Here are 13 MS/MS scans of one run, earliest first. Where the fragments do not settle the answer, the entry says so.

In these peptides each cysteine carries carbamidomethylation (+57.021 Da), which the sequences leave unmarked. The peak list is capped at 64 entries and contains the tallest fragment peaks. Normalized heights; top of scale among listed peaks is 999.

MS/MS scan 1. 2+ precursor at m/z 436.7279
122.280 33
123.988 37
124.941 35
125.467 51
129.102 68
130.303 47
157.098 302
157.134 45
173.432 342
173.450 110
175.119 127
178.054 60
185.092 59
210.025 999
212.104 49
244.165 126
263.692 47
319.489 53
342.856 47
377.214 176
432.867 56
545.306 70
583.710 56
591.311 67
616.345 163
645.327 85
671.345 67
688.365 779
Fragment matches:
175.12 y1 +R
377.21 y3 +TT
591.31 y5 +VD
688.37 y6 +P
185.09 b2 +SP
157.10 a2
Candidate: SPPVDTTR (confidence 0.98)

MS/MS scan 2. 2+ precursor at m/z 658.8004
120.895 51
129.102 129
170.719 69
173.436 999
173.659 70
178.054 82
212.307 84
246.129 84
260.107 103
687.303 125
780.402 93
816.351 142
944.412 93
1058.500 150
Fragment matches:
816.35 y7
944.41 y8 +Q
260.11 b2 +VC
687.30 b6
Candidate: VCLQEGDENPR (confidence 0.90)

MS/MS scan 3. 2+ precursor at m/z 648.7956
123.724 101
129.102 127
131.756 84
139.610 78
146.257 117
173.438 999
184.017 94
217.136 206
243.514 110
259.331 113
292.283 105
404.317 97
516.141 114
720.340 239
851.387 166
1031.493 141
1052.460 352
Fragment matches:
720.34 y6
851.39 y7 +M
1052.46 y9 +NS
217.14 a2
Candidate: MLNSMGYNPNR (confidence 0.90)

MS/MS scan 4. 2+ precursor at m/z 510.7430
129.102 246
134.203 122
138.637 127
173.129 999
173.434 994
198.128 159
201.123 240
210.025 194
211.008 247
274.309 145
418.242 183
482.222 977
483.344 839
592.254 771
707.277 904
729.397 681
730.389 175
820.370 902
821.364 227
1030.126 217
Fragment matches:
592.25 y5
707.28 y6 +D
820.37 y7 +L
201.12 b2 +SL
173.13 a2
Candidate: SLLDACEGR (confidence 0.90)

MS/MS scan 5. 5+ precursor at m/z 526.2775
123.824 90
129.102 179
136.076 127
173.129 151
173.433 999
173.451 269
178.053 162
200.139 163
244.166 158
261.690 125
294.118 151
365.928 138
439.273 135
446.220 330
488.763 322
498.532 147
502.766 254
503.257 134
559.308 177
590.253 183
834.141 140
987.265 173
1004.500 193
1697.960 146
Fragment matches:
244.17 y2 +PK
446.22 b9^2
1004.50 b10 +I
502.77 b10^2
559.31 b11^2 +I
129.10 y1-18
136.08 imm(Y)
Candidate: KPSPATHDGIIVNIVHSTSEYHPK (confidence 0.60); alternatively other (confidence 0.40)

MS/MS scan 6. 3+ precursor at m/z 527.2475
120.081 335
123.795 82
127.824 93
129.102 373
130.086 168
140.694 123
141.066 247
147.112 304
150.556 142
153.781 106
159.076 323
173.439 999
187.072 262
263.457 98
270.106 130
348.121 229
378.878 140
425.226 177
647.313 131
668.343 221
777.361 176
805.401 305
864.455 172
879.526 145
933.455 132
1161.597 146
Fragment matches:
147.11 y1 +K
425.23 y3 +FM
668.34 y6 +GSV
805.40 y7 +H
933.46 y8 +Q
187.07 b2 +GE
129.10 y1-18
130.09 y1-17
270.11 b3-18
159.08 a2
348.12 int. TMD
120.08 imm(F)
Candidate: GETMDLQHGSVFMK (confidence 0.90)

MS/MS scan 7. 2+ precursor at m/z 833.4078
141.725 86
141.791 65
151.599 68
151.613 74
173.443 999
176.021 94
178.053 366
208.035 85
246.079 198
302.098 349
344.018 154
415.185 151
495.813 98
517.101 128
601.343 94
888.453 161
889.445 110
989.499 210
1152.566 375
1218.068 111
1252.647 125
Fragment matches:
601.34 y5
888.45 y8 +GTE
989.50 y9 +T
1152.57 y10 +Y
302.10 b3 +DGE
415.19 b4 +I
Candidate: DGEIVYTGTELAQNR (confidence 0.90)

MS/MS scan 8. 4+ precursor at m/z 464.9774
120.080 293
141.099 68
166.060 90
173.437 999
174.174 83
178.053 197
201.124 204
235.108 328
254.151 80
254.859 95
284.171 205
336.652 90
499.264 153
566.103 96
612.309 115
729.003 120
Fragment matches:
284.17 y2 +HK
499.26 y4 +SQ
612.31 y10^2
201.12 a2
120.08 imm(F)
Candidate: LDFEEHLETLMSQHK (confidence 0.60); alternatively other (confidence 0.40)

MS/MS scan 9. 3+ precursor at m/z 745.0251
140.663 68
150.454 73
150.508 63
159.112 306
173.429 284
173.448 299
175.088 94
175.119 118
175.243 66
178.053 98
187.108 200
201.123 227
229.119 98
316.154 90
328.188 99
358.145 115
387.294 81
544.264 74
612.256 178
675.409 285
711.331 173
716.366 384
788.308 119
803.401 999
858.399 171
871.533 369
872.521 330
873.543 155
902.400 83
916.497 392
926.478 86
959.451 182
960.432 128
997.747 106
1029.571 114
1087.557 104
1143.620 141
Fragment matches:
175.12 y1 +R
716.37 y6
803.40 y7 +S
916.50 y8 +L
1029.57 y9 +L
1143.62 y10 +N
959.45 y16^2
187.11 b2 +SV
316.15 b3 +E
159.11 a2
201.12 int. LS
229.12 int. VE
788.31 int. PM(+15.99)ENWN
Candidate: SVETPM(+15.99)ENWNLLSGEQQVR (confidence 0.90)

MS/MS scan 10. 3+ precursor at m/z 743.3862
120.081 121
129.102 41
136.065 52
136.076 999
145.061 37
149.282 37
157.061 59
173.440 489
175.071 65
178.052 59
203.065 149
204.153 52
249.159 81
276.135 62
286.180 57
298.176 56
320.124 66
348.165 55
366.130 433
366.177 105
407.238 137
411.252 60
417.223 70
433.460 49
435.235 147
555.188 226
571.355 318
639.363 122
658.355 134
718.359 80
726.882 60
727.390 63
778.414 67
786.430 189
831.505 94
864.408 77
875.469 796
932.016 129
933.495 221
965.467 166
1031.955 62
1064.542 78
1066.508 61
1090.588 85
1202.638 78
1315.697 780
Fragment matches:
571.36 y5
286.18 y5^2
831.51 y7 +FL
1090.59 y10 +GSD
1315.70 y12 +PQ
658.36 y12^2
726.88 y13^2 +H
875.47 y16^2 +PVT
932.02 y17^2 +L
203.07 b2 +SD
366.13 b3 +Y
718.36 y13-17^2
175.07 a2
145.06 int. GS
298.18 int. PVT
435.24 int. PVTH
120.08 imm(F)
136.08 imm(Y)
727.39 y13^2 13C
Candidate: SDYLPVTHPQGSDFLPVLSR (confidence 0.90)

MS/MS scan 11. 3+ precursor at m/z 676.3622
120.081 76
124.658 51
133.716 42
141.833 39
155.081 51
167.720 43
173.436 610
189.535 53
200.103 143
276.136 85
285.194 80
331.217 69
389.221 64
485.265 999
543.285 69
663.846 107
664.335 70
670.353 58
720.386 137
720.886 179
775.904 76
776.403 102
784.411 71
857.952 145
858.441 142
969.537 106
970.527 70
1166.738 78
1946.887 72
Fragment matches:
331.22 y2 +RR
969.54 y9
485.27 y9^2
663.85 y12^2 +LED
720.39 y13^2 +L
784.41 y14^2 +Q
857.95 y15^2 +F
200.10 b3 +AGA
775.90 y14-17^2
670.35 p-18^3
155.08 int. PG
276.14 int. FQ
389.22 int. LFQ
120.08 imm(F)
720.89 y13^2 13C
776.40 y14-17^2 13C
Candidate: AGALFQLLEDPGQAVADRR (confidence 0.90)

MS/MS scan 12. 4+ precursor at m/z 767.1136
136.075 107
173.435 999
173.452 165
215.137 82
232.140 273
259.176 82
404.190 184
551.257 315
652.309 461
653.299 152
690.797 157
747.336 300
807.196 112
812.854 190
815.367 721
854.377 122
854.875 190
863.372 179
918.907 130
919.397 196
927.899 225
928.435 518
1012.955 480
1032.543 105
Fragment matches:
232.14 y2 +GR
404.19 y4 +GD
551.26 y5 +F
652.31 y6 +T
815.37 y7 +Y
690.80 b12^2
747.34 b13^2 +L
812.85 b14^2 +M
863.37 b15^2 +T
927.90 b16^2 +E
1012.96 b18^2 +LG
854.38 b15-18^2
854.88 b15-17^2
919.40 b16-17^2
136.08 imm(Y)
Candidate: ICHISCGENHTALMTELGLLYTFGDGR (confidence 0.90)

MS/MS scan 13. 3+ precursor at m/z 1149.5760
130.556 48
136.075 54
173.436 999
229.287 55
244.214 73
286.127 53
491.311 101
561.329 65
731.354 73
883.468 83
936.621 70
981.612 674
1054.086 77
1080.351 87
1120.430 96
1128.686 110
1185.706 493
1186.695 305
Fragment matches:
981.61 y9
491.31 y9^2
1128.69 y10 +F
1185.71 y11 +G
136.08 imm(Y)
Candidate: LCAEGATGPSTEESPGIDYVQVGFPPLLSIVSR (confidence 0.60); alternatively other (confidence 0.40)

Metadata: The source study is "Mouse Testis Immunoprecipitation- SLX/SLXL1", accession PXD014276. Organism of origin: Mus musculus. Immunoprecipitation of SLX/SLXL1 from mouse testis lysate followed by mass spectrometry. Testes from wild type, Slx knockout, Slxl1 knockout and double knockout males were compared to identify interacting proteins. The peptides result from digestion with trypsin. Fragmentation | HCD.